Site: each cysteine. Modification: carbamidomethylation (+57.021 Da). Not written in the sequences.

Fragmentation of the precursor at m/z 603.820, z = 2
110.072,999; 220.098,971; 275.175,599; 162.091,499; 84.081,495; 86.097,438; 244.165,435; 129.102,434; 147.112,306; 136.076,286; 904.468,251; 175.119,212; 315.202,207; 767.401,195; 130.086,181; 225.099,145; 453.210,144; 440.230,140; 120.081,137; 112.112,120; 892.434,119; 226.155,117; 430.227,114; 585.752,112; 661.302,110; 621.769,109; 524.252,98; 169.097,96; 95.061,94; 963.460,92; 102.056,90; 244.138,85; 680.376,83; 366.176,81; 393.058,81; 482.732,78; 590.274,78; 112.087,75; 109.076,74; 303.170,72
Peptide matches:
1. (+26)-IYHSHIDAPK (80%)
Neutral mass: 1205.625 Da
Peak annotations:
* 147.112 = y1 +K
* 244.165 = y2 +P
* 315.202 = y3 +A
* 430.227 = y4 +D
* 680.376 = y6 +HI
* 767.401 = y7 +S
* 904.468 = y8 +H
* 303.170 = b2 +(+26)-IY
* 440.230 = b3 +H
* 892.434 = b7
* 963.460 = b8 +A
* 129.102 = y1-H2O
* 130.086 = y1-NH3
* 226.155 = y2-H2O
* 112.112 = a1
* 275.175 = a2
* 169.097 = int AP
* 225.099 = int HS
* 366.176 = int HID
* 453.210 = int SHID
* 84.081 = imm(K-NH3)
* 86.097 = imm(L/I)
* 110.072 = imm(H)
* 136.076 = imm(Y)

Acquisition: The proteins were cleaved with trypsin. Setup: Q Exactive HF, HCD.